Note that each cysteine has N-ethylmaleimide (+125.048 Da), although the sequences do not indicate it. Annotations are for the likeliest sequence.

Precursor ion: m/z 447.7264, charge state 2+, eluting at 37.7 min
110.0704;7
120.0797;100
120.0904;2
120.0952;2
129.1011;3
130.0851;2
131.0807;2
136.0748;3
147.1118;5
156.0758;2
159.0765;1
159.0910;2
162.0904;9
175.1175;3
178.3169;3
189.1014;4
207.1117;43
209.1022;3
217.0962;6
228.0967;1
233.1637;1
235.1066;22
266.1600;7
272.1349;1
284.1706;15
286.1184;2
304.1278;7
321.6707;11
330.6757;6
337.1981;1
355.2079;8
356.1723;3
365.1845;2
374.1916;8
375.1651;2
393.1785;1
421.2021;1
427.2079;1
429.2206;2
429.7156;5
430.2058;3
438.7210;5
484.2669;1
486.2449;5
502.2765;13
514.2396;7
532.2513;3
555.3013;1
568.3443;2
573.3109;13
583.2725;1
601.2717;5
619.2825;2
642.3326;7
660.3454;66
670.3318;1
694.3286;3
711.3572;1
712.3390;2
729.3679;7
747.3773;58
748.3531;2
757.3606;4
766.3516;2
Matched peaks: imm(F) 120.0797, y(6) 660.3454, y(7) 747.3773, a(2) 207.1117, b(2) 235.1066, y(2) 284.1706, y(4) 502.2765, y(5) 573.3109, y(6)-H2O++ 321.6707, y(7)++ 374.1916, y(3) 355.2079, y(7)-H2O 729.3679, y(2)-H2O 266.1600, imm(H) 110.0704, y(6)-H2O 642.3326, b(3)-H2O 304.1278, y(6)++ 330.6757, b(2)-H2O 217.0962, y(1) 147.1118, precursor-H2O++ 438.7210, int. AH 209.1022, int. FAH 356.1723, y(1)-H2O 129.1011, y(7)-H2O++ 365.1845, y(1)-NH3 130.0851, b(4)-H2O 375.1651, int. SA-CO 131.0807, y(4)-H2O 484.2669, y(3)-H2O 337.1981, int. SA 159.0765, int. AFAH 427.2079, b(4) 393.1785
Call: FSSAFAHK
Match confidence: near certain
PTMs: none
Formula: C42H59N11O11
Calculated mass: 893.4396 Da
Precursor mass error: -1.5 ppm
Share of listed intensity explained: 83%
Backbone bonds with an ion: 7 of 7
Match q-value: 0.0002
Peptide ends: one end was not made by the enzyme
Order not shown by the fragments: none

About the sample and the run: Species listed for the study: Yarrowia lipolytica and Rhodotorula toruloides. Conditions of this sample: strain: IFO0880; material: cells; method: label-free data-dependent acquisition, Orbitrap Fusion Lumos. The digesting enzyme was trypsin. Fragmentation type: HCD.